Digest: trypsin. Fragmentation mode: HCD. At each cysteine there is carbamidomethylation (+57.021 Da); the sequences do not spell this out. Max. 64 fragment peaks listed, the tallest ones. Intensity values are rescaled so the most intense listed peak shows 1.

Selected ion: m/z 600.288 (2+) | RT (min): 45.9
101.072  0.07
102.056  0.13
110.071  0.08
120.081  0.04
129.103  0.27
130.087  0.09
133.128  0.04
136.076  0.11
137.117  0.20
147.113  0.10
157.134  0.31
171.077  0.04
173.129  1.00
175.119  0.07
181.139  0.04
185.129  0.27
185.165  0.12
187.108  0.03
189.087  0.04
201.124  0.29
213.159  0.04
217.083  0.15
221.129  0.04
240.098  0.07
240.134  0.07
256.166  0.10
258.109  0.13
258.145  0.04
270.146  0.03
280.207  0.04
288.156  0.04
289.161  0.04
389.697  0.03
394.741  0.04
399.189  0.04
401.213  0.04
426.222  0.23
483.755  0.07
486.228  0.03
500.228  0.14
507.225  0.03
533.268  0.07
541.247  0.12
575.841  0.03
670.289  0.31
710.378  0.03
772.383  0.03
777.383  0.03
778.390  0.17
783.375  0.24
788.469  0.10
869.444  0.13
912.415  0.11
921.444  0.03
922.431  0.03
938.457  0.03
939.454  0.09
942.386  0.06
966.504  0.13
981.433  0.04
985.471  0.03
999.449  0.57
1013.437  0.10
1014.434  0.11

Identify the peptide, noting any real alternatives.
{"SISEIEDHNR": 0.99}

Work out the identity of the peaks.
175.119  y1
289.161  y2
426.222  y3
541.247  y4
670.289  y5
783.375  y6
912.415  y7
999.449  y8
500.228  y8^2
201.124  b2
288.156  b3
981.433  y8-H2O
270.146  b3-H2O
399.189  b4-H2O
173.129  a2
189.087  int. SE-CO
217.083  int. SE
102.056  imm E
110.071  imm H

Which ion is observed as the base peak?
You are looking at a2 at m/z 173.129, which corresponds to the first 2 residues (SI), charge 1+, minus CO.

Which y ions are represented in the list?
y1, y2, y3, y4, y5, y6, y7 and y8.